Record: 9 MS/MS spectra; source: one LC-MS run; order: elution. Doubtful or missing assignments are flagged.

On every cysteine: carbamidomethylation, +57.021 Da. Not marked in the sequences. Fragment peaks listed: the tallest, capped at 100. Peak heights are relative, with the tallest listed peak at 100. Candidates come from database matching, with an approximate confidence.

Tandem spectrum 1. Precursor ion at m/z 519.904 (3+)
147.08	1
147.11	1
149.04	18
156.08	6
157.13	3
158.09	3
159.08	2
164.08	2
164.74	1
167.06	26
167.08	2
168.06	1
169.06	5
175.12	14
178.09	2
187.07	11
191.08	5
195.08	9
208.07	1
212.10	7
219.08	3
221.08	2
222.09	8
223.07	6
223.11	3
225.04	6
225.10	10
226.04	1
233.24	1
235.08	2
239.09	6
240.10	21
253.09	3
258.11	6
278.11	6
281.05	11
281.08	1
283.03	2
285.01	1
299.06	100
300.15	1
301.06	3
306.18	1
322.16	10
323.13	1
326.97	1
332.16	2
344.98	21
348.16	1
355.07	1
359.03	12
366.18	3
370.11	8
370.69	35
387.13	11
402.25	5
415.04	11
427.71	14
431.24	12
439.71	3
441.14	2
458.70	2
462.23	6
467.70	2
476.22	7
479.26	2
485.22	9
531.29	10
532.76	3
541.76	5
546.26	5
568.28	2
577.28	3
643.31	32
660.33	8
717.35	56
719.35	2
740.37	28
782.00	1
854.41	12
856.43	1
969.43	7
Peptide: EQM[+15.9949]ALN[+0.9840]HGEEQVR
Certainty: very strong, 99%
Other possibilities: -
Modifications: oxidation on M3 and deamidation on N6; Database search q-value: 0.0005
Explained peaks: y(6) = 717.35; b(2)-18 = 240.10; y(1) = 175.12; y(7)^2+ = 427.71; y(7) = 854.41; b(3)-18 = 387.13; y(4) = 531.29; y(5)-17^2+ = 322.16; y(8)^2+ = 485.22; y(5) = 660.33; y(8)-18^2+ = 476.22; y(8) = 969.43; b(2) = 258.11; y(9)^2+ = 541.76; y(3) = 402.25; y(10)^2+ = 577.28; LN[+0.9840]H internal = 366.18; y(9)-18^2+ = 532.76; y(1)-17 = 158.09; y(10)-18^2+ = 568.28; M[+15.9949]AL internal = 332.16; ALN[+0.9840] internal = 300.15

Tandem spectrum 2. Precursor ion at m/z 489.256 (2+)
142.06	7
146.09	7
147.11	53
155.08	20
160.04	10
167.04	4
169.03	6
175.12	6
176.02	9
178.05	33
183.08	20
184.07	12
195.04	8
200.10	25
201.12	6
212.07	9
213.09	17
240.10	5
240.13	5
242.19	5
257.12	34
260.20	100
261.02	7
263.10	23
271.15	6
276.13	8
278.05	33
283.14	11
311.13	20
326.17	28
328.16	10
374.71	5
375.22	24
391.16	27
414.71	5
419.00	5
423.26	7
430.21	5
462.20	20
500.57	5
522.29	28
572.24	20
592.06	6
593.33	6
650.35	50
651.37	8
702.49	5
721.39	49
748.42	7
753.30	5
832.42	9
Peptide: GAQAGAFDLK
Certainty: very strong, 99%
Other possibilities: -
Modifications: none; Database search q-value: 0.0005; Specificity: one end was not made by the enzyme
Explained peaks: y(2) = 260.20; y(1) = 147.11; y(6) = 650.35; y(7) = 721.39; b(3) = 257.12; y(4) = 522.29; GAFD internal = 391.16; AQ internal = 200.10; y(3) = 375.22; FD internal = 263.10; b(4)-17 = 311.13; b(4) = 328.16; y(8)-17 = 832.42; GAF internal = 276.13; y(5) = 593.33; b(3)-17 = 240.10; y(2)-18 = 242.19

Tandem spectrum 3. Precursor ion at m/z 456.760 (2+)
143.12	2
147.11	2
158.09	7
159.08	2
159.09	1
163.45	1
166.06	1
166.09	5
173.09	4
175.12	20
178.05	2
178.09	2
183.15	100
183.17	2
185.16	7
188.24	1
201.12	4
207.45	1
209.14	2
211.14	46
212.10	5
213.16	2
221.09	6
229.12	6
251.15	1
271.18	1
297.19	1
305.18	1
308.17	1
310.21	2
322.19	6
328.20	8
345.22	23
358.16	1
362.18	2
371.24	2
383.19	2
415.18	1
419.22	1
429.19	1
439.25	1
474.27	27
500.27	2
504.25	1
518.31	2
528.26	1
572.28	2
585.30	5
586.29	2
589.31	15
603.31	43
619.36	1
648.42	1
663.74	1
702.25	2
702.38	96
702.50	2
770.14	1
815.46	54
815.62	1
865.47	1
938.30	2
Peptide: PLVEEGLR
Certainty: very strong, 99%
Other possibilities: -
Modifications: none; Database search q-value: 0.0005
Explained peaks: a(2) = 183.15; y(6) = 702.38; y(7) = 815.46; b(2) = 211.14; y(5) = 603.31; y(4) = 474.27; y(3) = 345.22; y(1) = 175.12; y(3)-17 = 328.20; y(1)-17 = 158.09; LV-28 internal = 185.16; VE internal = 229.12; y(5)-18 = 585.30; VE-28 internal = 201.12; y(5)-17 = 586.29; LV internal = 213.16; b(3) = 310.21; VEEG internal = 415.18; VEE internal = 358.16; b(4) = 439.25; y(2)-17 = 271.18

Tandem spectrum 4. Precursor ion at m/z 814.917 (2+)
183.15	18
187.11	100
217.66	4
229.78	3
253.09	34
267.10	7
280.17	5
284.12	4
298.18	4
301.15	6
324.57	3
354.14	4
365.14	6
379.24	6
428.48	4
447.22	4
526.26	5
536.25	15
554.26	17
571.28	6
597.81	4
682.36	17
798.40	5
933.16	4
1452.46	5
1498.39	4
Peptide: HDTSLKPISVSYNPA
Certainty: strong, 90%
Other possibilities: -
Modifications: none; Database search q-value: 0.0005; Specificity: one end was not made by the enzyme
Explained peaks: y(2) = 187.11; b(2) = 253.09; b(5) = 554.26; b(6) = 682.36; b(5)-18 = 536.25; SYN internal = 365.14; y(3) = 301.15; PIS-18 internal = 280.17; a(5) = 526.26; PIS internal = 298.18; y(3)-17 = 284.12; b(3) = 354.14

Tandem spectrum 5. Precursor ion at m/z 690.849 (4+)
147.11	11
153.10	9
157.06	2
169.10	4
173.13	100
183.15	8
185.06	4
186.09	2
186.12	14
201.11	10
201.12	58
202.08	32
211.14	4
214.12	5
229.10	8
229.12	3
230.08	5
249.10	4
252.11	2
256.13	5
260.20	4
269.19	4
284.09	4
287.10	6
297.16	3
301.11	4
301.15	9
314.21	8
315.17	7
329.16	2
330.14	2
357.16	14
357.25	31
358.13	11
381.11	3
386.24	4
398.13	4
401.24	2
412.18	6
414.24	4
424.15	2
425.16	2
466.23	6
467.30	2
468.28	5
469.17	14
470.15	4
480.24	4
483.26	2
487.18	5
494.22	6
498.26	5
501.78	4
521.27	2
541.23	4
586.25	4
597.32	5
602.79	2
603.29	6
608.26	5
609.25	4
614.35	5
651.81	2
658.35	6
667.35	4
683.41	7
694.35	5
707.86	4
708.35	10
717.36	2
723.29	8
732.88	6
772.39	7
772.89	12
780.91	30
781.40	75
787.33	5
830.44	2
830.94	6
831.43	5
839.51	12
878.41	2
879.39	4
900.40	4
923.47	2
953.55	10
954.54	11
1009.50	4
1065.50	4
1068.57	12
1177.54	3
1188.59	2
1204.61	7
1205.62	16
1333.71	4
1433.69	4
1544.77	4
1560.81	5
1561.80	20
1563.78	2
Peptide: SLLSNVEGDNAVPMQHNN[+0.9840]RPTQPLK
Certainty: moderate, 65%
Other possibilities: SLLSNVEGDNAVPMQHN[+0.9840]NRPTQPLK [very weak, 35%]
Explained peaks for the first candidate: a(2) = 173.13; y(13)^2+ = 781.40; b(2) = 201.12; SN internal = 202.08; y(3) = 357.25; y(13) = 1561.80; PMQ internal = 357.16; NV-28 internal = 186.12; y(7) = 839.51; y(9) = 1068.57; y(13)-17^2+ = 772.89; y(8) = 954.54; y(1) = 147.11; PM-28 internal = 201.11; SNV internal = 301.15; b(3) = 314.21; PM internal = 229.10; PMQHNN[+0.9840] internal = 723.29; PL-28 internal = 183.15; y(13)-18^2+ = 772.39; y(6) = 683.41; LSN internal = 315.17; y(14)^2+ = 830.94; PMQH internal = 494.22; y(12)^2+ = 732.88; y(11)-18^2+ = 658.35; GDN internal = 287.10; b(6)-17 = 597.32; y(4)-17 = 468.28; b(5)-17 = 498.26; NV internal = 214.12; DN internal = 230.08; PMQHN internal = 608.26; b(6) = 614.35; y(2) = 260.20; DNA internal = 301.11; PL internal = 211.14; y(19)-17^2+ = 1065.50; LSNV internal = 414.24; y(11)^2+ = 667.35; y(11) = 1333.71; y(18)^2+ = 1009.50; y(13)-17 = 1544.77; LSN-18 internal = 297.16; VE internal = 229.12; y(16)^2+ = 923.47; b(4) = 401.24; NA internal = 186.09; y(4)-18 = 467.30; y(13)^3+ = 521.27; HN internal = 252.11

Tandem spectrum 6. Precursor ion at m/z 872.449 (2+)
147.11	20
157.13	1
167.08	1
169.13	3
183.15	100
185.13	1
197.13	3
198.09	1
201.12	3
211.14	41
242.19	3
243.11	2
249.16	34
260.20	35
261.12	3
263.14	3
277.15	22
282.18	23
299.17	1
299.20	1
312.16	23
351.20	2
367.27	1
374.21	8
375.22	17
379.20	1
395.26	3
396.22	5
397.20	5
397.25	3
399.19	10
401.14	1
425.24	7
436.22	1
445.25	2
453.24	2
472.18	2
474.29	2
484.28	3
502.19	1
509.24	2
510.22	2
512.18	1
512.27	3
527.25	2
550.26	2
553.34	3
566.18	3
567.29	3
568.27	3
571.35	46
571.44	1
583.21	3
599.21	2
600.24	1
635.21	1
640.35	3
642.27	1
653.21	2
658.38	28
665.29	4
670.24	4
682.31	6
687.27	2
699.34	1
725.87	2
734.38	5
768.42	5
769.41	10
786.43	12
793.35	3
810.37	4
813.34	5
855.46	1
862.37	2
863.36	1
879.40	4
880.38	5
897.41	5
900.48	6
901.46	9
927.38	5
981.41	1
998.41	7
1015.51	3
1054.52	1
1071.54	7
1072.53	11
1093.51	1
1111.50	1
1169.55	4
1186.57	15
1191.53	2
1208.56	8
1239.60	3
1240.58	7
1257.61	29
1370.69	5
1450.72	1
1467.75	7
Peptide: LYPIANGNN[+0.9840]QSPVDIK
Certainty: strong, 85%
Other possibilities: LYPIANGN[+0.9840]NQSPVDIK [very weak, 15%]
Modifications: deamidation on N9; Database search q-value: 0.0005
Explained peaks for the first candidate: PI-28 internal = 183.15; y(5) = 571.35; PI internal = 211.14; y(2) = 260.20; a(2) = 249.16; y(12) = 1257.61; y(6) = 658.38; PVD internal = 312.16; PIA internal = 282.18; b(2) = 277.15; y(1) = 147.11; y(3) = 375.22; y(11) = 1186.57; y(7) = 786.43; y(10) = 1072.53; SPVD internal = 399.19; y(7)-17 = 769.41; y(8) = 901.46; b(3) = 374.21; y(14) = 1467.75; PVDI internal = 425.24; y(12)-17 = 1240.58; y(14)^2+ = 734.38; y(7)-18 = 768.42; y(13) = 1370.69; PIAN internal = 396.22; y(11)-17 = 1169.55; PV-28 internal = 169.13; y(5)-18 = 553.34; y(12)-18 = 1239.60; y(9) = 1015.51; YP internal = 261.12; PV internal = 197.13; PIANGN internal = 567.29; y(2)-18 = 242.19; y(4) = 474.29; YPIA internal = 445.25; PIANG internal = 453.24; y(14)-17^2+ = 725.87; ANG internal = 243.11; IAN internal = 299.17; y(10)-18 = 1054.52; y(14)-17 = 1450.72; IA internal = 185.13; NGNN[+0.9840] internal = 401.14; IA-28 internal = 157.13

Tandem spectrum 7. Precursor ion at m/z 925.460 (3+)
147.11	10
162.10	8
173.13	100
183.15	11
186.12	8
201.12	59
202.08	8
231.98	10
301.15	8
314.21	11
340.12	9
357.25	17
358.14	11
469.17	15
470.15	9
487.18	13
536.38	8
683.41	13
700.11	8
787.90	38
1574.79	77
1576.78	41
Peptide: LSLSFALADGSHKNM[+15.9949]QRDQSEPLGR via the M+1 peak
Certainty: very weak, 25%
Other possibilities: -
Explained peaks: a(2) = 173.13; y(13) = 1574.79; b(2) = 201.12; y(13)^2+ = 787.90; b(3) = 314.21

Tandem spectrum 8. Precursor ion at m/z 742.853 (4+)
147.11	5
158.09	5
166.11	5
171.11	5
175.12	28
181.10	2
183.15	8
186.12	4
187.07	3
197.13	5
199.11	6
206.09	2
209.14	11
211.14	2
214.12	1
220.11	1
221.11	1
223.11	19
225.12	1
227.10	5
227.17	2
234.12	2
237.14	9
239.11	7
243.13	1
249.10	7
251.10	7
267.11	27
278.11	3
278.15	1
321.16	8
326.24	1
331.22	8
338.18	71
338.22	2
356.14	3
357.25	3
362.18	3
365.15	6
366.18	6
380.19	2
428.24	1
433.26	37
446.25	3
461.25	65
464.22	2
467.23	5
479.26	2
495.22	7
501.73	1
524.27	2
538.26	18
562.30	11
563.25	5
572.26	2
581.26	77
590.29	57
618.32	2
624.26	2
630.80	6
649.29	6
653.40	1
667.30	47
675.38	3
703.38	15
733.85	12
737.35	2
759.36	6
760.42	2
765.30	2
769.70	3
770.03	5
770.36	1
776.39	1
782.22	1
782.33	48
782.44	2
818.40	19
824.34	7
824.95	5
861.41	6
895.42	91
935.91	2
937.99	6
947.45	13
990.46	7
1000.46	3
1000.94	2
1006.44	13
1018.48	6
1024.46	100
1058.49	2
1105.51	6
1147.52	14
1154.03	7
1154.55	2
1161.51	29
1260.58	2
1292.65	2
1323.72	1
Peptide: SYNVTPPPIEESHPYYQEIYN[+0.9840]DRR
Certainty: weak, 45%
Other possibilities: SYNVTPPPIEESHPYYQEIYNDRR via the M+1 peak [very weak, 25%]; SYNVTPPPIEESHPYYQ[+0.9840]EIYNDRR [very weak, 20%]
Explained peaks for the first candidate: y(13)^3+ = 581.26; y(15)^3+ = 667.30; y(1) = 175.12; a(2) = 223.11; y(2) = 331.22; y(18)^2+ = 1154.03; b(2) = 251.10; b(7) = 759.36; y(17)^2+ = 1105.51; b(3) = 365.15; y(1)-17 = 158.09; y(18)^3+ isotope = 770.03; y(2)^2+ = 166.11; y(18)^3+ = 769.70; y(3) = 446.25; y(15)^2+ = 1000.46; y(17)^3+ = 737.35; y(14)^2+ = 935.91; b(4) = 464.22; y(3)-18 = 428.24

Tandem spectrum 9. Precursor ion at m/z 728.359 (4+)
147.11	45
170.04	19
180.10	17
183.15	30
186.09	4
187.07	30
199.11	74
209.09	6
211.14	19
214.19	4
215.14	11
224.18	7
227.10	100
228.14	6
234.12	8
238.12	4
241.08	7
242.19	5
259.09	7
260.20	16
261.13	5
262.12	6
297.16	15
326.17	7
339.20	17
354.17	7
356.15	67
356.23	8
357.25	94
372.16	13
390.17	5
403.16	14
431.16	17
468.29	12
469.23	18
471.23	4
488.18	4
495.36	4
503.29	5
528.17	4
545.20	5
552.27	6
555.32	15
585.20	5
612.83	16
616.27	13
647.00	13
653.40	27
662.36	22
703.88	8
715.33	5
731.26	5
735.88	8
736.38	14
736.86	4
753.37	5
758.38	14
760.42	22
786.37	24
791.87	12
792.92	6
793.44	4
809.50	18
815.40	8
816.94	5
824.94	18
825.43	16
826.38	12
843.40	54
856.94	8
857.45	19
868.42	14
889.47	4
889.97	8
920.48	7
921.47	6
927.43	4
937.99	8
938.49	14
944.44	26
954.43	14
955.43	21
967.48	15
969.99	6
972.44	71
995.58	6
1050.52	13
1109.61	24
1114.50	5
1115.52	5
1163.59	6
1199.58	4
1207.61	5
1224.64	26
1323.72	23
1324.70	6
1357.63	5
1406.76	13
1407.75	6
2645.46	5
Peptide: KLNFN[-17.0265]GEGEPEELM[+15.9949]VDNWRPAQPLK
Certainty: moderate, 70%
Other possibilities: -
Explained peaks: EP internal = 227.10; y(3) = 357.25; EP-28 internal = 199.11; b(9) = 972.44; EPE internal = 356.15; b(8) = 843.40; y(1) = 147.11; GE internal = 187.07; PL-28 internal = 183.15; y(6) = 653.40; y(10) = 1224.64; a(9) = 944.44; y(9) = 1109.61; b(7) = 786.37; y(11) = 1323.72; y(11)^2+ = 662.36; b(9)-17 = 955.43; PL internal = 211.14; y(7) = 809.50; PEEL internal = 469.23; y(14)-64^2+ = 824.94; b(3)-17 = 339.20; FN[-17.0265]GE internal = 431.16; y(2) = 260.20; y(10)^2+ = 612.83; y(9)^2+ = 555.32; PAQ internal = 297.16; y(16)-64^2+ isotope = 938.49; a(7) = 758.38; b(9)-18 = 954.43; y(16)^3+ = 647.00; ELM[+15.9949]-18 internal = 372.16; b(8)-17 = 826.38; y(4)-17 = 468.29; b(3) = 356.23; y(14)^2+ = 856.94; y(15)-64^2+ isotope = 889.97; y(12)^2+ = 735.88; NF-28 internal = 234.12; y(16)-64^2+ = 937.99; a(8) = 815.40; y(12)-64^2+ = 703.88; EE internal = 259.09; EE-18 internal = 241.08; b(2)-18 = 224.18; y(15)^2+ = 921.47; y(16)^2+ = 969.99; NF internal = 262.12; LN internal = 228.14; y(8) = 995.58; EP-18 internal = 209.09; b(2) = 242.19; LM[+15.9949] internal = 261.13; b(4) = 503.29; ELM[+15.9949] internal = 390.17; y(10)-17 = 1207.61; a(2) = 214.19; y(15)-64^2+ = 889.47

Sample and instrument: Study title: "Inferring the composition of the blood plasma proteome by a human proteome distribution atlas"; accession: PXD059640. Organism(s): Homo sapiens. The study builds a proteome atlas of 18 human organs and 8 abundant blood cell types to infer which organs and cells contribute proteins to blood plasma, and applies organ-enriched protein panels to plasma from patient cohorts such as sepsis, pancreatitis and myocardial injury. These runs are gel-slice fractions of an erythrocyte lysate from a healthy donor. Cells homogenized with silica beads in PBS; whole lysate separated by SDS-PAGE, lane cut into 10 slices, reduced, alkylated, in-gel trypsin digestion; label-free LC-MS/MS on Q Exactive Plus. Digested with trypsin. Precursors were fragmented using HCD.